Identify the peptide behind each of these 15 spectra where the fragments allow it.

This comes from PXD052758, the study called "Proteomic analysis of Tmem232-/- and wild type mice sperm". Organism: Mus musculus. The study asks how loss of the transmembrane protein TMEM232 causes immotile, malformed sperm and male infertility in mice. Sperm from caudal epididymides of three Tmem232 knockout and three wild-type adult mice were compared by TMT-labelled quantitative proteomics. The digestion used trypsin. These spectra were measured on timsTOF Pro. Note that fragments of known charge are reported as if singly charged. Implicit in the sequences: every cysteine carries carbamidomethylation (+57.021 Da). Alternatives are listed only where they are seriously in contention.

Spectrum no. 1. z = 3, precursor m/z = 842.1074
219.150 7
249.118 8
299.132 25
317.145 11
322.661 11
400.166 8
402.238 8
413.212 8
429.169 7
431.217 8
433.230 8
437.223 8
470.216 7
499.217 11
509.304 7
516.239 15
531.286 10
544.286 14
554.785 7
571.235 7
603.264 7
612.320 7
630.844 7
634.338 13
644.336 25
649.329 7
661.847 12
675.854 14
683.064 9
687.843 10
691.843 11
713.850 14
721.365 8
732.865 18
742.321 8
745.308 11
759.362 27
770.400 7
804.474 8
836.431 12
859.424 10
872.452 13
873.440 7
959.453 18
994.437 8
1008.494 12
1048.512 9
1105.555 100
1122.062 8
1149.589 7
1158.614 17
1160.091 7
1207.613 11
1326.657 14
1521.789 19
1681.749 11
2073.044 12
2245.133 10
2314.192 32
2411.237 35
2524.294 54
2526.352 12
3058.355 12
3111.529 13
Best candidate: IPAGLENRLCAATATILDKPEDR
Confidence in the match: 0.90
Mass error: -4.4 ppm; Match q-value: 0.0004; Protein: D-dopachrome decarboxylase (Ddt, O35215); Protein positions: 15-37
Fragment ions: y22 2411.237, y21 2314.192, y6 759.362, y5 644.336, b15-H2O 1521.789, y4 516.239, b13-NH3²⁺ 675.854, y7 872.452, y18 2073.044, precursor-NH3³⁺ 836.431, y4-NH3 499.217, y20²⁺ 1122.062, b15²⁺ 770.400

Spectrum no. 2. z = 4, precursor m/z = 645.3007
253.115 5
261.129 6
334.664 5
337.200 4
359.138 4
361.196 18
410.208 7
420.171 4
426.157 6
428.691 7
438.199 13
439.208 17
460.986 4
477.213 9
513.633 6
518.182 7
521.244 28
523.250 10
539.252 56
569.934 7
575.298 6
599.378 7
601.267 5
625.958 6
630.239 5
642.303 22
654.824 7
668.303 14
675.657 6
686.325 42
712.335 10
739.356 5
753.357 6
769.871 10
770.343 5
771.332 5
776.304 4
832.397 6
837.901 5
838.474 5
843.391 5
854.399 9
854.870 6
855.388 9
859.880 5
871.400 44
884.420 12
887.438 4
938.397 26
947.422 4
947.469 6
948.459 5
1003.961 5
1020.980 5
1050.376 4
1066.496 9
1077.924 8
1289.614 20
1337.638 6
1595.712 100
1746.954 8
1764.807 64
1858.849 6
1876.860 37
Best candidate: HGGSVTFQGIGDDQIKCCKEWR
Confidence in the match: 0.90
Mass error: -4.5 ppm; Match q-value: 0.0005; Protein: Testis specific basic protein (Tsbp1, Q3V0M8); Protein positions: 208-229
Fragment ions: y14 1764.807, b6 539.252, b9 871.400, b7 686.325, b6-H2O 521.244, y6 938.397, y9-H2O 1289.614, y2 361.196, b7-H2O 668.303, y13²⁺ 854.399, y7 1066.496, y13³⁺ 569.934, b6-H2O²⁺ 261.129, b7-H2O²⁺ 334.664

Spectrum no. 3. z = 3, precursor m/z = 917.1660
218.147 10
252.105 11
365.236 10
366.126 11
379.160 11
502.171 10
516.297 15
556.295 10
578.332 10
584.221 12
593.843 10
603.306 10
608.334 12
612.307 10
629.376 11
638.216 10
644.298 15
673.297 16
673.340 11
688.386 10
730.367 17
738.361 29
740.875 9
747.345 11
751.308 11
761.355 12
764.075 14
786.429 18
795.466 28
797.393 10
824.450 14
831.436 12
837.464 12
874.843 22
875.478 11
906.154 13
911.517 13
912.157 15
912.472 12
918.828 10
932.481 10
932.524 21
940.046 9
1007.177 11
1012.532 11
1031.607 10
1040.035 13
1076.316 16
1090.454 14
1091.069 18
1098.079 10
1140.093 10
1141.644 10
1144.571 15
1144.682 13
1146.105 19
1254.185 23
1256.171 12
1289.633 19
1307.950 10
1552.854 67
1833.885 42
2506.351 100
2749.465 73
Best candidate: ELPECNHLLLSWLIVHLDHVIAK
Confidence in the match: 0.90
Mass error: -0.9 ppm; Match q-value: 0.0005; Protein: RalA-binding protein 1 (Ralbp1, Q62172); Protein positions: 309-331
Fragment ions: precursor 2749.465, b12-NH3²⁺ 738.361, y7 795.466, y21²⁺ 1254.185, y8 932.524, b11-NH3 1289.633, y9²⁺ 516.297, y10 1144.682, y11²⁺ 629.376, y9 1031.607, y2 218.147

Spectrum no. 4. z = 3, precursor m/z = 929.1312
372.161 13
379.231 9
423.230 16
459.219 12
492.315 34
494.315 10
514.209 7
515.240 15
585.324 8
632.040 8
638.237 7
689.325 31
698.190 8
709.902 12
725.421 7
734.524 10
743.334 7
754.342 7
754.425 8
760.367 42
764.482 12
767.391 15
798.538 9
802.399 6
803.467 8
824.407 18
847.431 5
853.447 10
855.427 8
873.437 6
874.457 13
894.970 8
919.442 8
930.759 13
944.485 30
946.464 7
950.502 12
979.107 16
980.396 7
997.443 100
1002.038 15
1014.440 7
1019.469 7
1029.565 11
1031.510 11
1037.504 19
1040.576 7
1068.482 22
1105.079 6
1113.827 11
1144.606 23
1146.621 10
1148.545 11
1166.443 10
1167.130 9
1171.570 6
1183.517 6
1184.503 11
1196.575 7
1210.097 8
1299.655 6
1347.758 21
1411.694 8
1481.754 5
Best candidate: APPLIPDVPFLWAWNAPTESCFTR
Confidence in the match: 0.90
Mass error: -0.6 ppm; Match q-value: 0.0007; Protein: Hyaluronidase-5 (Hyal5, Q812F3); Protein positions: 40-63
Fragment ions: y8 997.443, b5 492.315, y9 1068.482, y3 423.230, b10-H2O 1029.565, b4 379.231, b8 803.467, y8-NH3 980.396

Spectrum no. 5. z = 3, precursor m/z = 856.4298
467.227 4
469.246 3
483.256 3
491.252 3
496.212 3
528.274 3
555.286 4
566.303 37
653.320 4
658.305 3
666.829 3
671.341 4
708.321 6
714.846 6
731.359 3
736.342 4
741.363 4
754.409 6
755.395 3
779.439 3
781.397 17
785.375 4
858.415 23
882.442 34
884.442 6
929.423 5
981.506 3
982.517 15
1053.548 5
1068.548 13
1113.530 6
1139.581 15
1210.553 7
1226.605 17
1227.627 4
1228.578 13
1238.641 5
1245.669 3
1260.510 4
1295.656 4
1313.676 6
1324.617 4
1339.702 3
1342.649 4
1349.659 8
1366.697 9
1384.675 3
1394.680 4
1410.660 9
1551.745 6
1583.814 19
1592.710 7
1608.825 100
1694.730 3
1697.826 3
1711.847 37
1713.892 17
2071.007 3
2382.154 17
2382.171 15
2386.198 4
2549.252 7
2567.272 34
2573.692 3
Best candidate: GKPSQGLSTEENLSASVTSQPGHQK
Confidence in the match: 0.99
Mass error: +2.0 ppm; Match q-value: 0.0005; Protein: Transmembrane anterior posterior transformation protein 1 (Tapt1, Q4VBD2); Protein positions: 484-508
Fragment ions: y16 1711.847, y5 566.303, y8 882.442, precursor 2567.272, y23 2382.154, y12 1226.605, y7 781.397, y11 1139.581, y10 1068.548, b12 1228.578, b14-H2O 1410.660, b12-H2O 1210.553, b14²⁺ 714.846, b13²⁺ 671.341, b15-H2O²⁺ 741.363, b16-NH3²⁺ 785.375, b13-NH3 1324.617, b6 555.286, y4 469.246, y13 1339.702, b8 755.395, y9²⁺ 491.252, internal PSQGL 483.256, y9 981.506

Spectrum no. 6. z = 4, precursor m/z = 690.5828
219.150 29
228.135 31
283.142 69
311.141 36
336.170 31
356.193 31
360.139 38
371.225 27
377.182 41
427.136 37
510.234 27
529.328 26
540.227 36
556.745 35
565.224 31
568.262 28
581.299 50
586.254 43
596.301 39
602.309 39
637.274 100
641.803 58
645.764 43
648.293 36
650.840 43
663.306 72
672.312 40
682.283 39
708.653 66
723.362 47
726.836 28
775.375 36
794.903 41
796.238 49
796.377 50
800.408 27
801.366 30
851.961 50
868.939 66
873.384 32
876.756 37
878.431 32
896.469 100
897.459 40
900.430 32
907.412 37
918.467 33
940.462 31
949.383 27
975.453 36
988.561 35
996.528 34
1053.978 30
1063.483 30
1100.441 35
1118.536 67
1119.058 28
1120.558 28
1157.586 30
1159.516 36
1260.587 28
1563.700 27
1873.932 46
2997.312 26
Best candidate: NYVFYAQHPEKEEEVPSWHEIK
Confidence in the match: 0.60
Alternatives: something else (confidence 0.40)
Fragment ions: y7 896.469, y18²⁺ 1118.536, y14²⁺ 868.939, y15 1873.932, b3 377.182, y3-H2O 371.225

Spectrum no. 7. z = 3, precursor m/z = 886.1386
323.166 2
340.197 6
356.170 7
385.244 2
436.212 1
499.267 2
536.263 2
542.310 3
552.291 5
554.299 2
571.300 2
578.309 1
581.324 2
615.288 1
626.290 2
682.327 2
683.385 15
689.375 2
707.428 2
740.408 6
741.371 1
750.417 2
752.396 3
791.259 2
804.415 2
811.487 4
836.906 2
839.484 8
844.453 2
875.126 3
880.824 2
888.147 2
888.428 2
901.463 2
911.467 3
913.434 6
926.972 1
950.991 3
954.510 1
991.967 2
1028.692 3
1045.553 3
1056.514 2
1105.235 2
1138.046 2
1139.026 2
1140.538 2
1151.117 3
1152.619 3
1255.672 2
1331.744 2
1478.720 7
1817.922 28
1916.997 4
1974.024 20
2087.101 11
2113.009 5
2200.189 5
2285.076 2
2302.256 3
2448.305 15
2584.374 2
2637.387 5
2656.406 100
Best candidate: AHFTLLGVPNKPLQCLDFTATGQK
Confidence in the match: 0.90
Mass error: +3.6 ppm; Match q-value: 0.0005; Protein: Sperm microtubule inner protein 8 (Spmip8, Q6IMH0); Protein positions: 80-103
Fragment ions: precursor 2656.406, y16 1817.922, y18 1974.024, y22 2448.305, b6 683.385, y19 2087.101, b8 839.484, b3 356.170, y13 1478.720, b7 740.408, internal PNK 340.197, y20 2200.189, b5-H2O 552.291, a8 811.487, y17 1916.997, y21²⁺ 1151.117, y7 752.396, internal HFTL 499.267, y10 1140.538, internal TLLG 385.244, b14-NH3²⁺ 750.417, y11-NH3²⁺ 626.290, b11-NH3²⁺ 581.324

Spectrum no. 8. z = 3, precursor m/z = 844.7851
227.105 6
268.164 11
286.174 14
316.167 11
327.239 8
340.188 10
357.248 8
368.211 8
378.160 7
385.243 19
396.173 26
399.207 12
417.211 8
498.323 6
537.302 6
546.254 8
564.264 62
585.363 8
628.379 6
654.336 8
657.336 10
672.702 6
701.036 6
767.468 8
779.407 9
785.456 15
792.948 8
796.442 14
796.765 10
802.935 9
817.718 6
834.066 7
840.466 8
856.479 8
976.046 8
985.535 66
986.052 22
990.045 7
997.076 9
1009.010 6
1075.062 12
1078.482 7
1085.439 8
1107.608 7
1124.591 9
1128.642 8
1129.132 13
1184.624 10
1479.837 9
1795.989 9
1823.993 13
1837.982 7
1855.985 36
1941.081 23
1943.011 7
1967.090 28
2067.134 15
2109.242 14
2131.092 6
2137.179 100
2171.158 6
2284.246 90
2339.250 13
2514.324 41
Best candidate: ATLVLSSLHDFKPELFGLPAFTE
Confidence in the match: 0.90
Mass error: +0.9 ppm; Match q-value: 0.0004; Protein: Pseudouridine-5'-phosphatase (Pudp, Q9D5U5); Protein positions: 212-234
Fragment ions: b20 2137.179, b21 2284.246, y5 564.264, b17 1855.985, y3 396.173, b4 385.243, b3 286.174, internal PAF 316.167, b3-H2O 268.164, b11 1184.624, b18-H2O²⁺ 976.046, internal PAFT 417.211, y5-H2O 546.254, b8-H2O 767.468, b6 585.363, a4 357.248, y3-H2O 378.160, b17-H2O 1837.982, b5 498.323, y18-H2O²⁺ 1009.010, y19-NH3 2131.092

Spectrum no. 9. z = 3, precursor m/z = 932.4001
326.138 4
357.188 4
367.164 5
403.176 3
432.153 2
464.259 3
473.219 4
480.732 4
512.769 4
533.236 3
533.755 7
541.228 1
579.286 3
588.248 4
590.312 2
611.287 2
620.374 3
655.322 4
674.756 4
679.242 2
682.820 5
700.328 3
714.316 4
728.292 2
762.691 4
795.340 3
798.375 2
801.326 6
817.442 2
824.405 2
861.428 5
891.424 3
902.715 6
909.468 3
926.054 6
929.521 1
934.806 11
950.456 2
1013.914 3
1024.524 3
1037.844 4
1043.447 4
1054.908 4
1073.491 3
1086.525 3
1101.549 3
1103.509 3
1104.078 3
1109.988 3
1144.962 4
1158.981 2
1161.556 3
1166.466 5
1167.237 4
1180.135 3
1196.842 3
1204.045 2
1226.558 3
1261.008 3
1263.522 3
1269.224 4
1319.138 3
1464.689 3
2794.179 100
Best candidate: MVANQLDNCMNGQMVEHLMDSVMK
Confidence in the match: 0.60
Alternatives: something else (confidence 0.40)
Fragment ions: b20²⁺ 1166.466, b18²⁺ 1043.447, y8²⁺ 480.732, y4 464.259, y5 579.286

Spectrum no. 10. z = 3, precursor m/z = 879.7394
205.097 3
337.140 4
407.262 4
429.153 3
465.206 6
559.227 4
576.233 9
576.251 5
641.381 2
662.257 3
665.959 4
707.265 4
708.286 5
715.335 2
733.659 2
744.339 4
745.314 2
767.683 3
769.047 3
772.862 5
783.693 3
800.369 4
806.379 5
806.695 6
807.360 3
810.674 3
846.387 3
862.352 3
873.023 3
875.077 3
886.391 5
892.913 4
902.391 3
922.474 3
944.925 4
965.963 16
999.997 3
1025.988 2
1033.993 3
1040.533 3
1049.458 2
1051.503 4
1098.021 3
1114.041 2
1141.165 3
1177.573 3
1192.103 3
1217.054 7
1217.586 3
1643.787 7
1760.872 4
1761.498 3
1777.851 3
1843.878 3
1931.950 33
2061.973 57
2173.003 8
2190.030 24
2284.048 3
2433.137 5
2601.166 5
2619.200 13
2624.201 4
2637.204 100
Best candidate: GFDQQMSSLVTEHMESHGTQFLK
Confidence in the match: 0.90
Mass error: -1.3 ppm; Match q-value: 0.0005; Protein: Thioredoxin reductase 2, mitochondrial (Txnrd2, Q9JLT4); Protein positions: 255-277
Fragment ions: precursor 2637.204, y18 2061.973, y19 2190.030, y17²⁺ 965.963, b5 576.233, y19-NH3 2173.003, y21²⁺ 1217.054, y14 1643.787, y13²⁺ 772.862, y21 2433.137, y3 407.262, y16 1843.878, y10 1177.573, b2 205.097

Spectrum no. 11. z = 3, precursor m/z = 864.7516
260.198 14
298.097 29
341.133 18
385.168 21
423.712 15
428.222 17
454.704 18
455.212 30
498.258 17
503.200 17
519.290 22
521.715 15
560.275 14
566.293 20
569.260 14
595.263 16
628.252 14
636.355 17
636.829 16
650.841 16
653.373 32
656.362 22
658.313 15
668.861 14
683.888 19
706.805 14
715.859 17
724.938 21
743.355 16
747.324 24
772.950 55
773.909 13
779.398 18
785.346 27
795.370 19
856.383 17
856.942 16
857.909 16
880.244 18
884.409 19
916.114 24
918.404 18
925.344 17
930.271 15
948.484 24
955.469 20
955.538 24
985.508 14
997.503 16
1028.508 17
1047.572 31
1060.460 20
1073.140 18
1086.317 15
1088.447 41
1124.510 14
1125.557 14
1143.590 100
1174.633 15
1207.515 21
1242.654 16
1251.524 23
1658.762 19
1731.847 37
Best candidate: AKFTCMEGYYVVGMSVLHCVLK
Confidence in the match: 0.90
Mass error: -3.0 ppm; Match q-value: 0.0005; Protein: Membrane cofactor protein (Cd46, O88174); Protein positions: 133-154
Fragment ions: y10 1143.590, b9 1088.447, y8 955.538, b10 1251.524, y4 519.290, y5 656.362, a9 1060.460, y11 1242.654, y2 260.198

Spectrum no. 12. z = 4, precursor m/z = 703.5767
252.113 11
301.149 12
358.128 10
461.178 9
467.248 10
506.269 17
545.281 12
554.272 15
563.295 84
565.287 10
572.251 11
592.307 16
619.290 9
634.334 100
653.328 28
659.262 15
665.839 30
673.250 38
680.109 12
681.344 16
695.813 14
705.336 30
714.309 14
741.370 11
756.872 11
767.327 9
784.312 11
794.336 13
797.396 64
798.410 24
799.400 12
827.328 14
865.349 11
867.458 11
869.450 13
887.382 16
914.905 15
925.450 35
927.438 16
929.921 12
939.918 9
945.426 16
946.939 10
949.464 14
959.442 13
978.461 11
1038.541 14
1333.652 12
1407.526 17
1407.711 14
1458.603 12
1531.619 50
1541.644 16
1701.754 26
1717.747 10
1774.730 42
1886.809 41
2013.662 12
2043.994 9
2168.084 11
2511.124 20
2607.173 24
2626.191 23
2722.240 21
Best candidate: SVNCTWHQHEDHLELQYAGTVMR
Confidence in the match: 0.90
Mass error: +4.4 ppm; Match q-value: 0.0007; Protein: Trimethyllysine dioxygenase, mitochondrial (Tmlhe, Q91ZE0); Protein positions: 48-70
Fragment ions: y6 634.334, y5 563.295, y7 797.396, b12 1531.619, b15 1886.809, y8 925.450, y21-H2O 2607.173, y20 2511.124, y4 506.269, b14²⁺ 887.382, y9 1038.541, y5-H2O 545.281, b3 301.149, b4 461.178

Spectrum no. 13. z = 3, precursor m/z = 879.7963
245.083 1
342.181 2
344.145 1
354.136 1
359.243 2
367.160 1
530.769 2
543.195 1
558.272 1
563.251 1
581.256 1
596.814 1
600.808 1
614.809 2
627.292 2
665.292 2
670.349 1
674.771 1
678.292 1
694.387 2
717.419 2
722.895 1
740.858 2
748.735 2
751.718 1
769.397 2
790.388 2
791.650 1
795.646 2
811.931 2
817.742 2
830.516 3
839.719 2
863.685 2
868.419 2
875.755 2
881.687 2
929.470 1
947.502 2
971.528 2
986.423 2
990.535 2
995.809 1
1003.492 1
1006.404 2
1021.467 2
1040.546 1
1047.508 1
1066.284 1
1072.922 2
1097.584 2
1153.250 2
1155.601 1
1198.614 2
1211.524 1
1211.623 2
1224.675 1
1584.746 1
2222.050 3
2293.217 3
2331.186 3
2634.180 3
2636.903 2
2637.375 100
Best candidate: KGNRECEQILHDVEVLSSLALAR
Confidence in the match: 0.90
Mass error: -1.3 ppm; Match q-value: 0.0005; Protein: Alpha-mannosidase 2C1 (Man2c1, Q91W89); Protein positions: 530-552
Fragment ions: y8 830.516, y3 359.243, y7 717.419, b10²⁺ 614.809, b13²⁺ 790.388, b12²⁺ 740.858, b9²⁺ 558.272

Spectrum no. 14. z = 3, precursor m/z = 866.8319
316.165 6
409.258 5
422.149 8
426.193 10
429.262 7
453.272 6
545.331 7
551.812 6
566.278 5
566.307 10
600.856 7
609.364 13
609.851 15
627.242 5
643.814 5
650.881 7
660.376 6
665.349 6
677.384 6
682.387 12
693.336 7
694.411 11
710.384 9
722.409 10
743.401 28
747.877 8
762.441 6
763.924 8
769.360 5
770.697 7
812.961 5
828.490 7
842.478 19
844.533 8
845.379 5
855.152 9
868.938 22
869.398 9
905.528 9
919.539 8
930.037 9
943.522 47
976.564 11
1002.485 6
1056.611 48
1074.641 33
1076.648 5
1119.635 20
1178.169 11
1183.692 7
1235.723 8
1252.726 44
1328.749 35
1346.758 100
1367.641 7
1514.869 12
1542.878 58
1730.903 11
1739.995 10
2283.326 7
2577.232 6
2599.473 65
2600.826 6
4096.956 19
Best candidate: FPAIHKPIAVGSQPVLTVGTTHISK
Confidence in the match: 0.90
Mass error: +1.7 ppm; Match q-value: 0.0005; Protein: Endoplasmic reticulum lectin 1 (Erlec1, Q8VEH8); Protein positions: 304-328
Fragment ions: b13 1346.758, b15 1542.878, y10 1056.611, y9 943.522, y12 1252.726, b13-H2O 1328.749, b10 1074.641, y7 743.401, y8 842.478, b12²⁺ 609.851, y13-NH3²⁺ 682.387, b6 694.411, b17-NH3 1739.995, b14²⁺ 722.409, b5 566.307, y12-NH3 1235.723, b18-H2O²⁺ 919.539, b16²⁺ 828.490, y22 2283.326, b12-H2O²⁺ 600.856, b6-NH3 677.384, b3 316.165

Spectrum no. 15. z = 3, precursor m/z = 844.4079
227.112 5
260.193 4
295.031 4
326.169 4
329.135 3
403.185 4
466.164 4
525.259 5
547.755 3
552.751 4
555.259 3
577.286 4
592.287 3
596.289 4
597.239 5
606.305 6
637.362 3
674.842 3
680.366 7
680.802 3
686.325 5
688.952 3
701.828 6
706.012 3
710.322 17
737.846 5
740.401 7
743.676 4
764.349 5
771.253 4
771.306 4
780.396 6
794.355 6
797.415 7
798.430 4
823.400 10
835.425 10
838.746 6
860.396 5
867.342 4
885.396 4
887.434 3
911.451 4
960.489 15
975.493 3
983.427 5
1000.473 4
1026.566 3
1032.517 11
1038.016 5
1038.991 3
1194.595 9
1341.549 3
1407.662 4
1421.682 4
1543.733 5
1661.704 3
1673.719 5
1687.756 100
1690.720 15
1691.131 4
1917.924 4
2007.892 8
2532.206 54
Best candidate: GEICHLLCKPEYAYGSAGHLQK
Confidence in the match: 0.90
Mass error: -3.1 ppm; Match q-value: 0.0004; Protein: Peptidyl-prolyl cis-trans isomerase FKBP5 (Fkbp5, Q64378); Protein positions: 100-121
Fragment ions: b6 710.322, y9 960.489, b7 823.400, y11 1194.595, y8 797.415, y7 740.401, y8-NH3 780.396, precursor-NH3³⁺ 838.746, y13-H2O²⁺ 701.828, b8 983.427, b5 597.239, y16²⁺ 911.451, y17-NH3 1917.924, b10-NH3²⁺ 596.289, b9-NH3²⁺ 547.755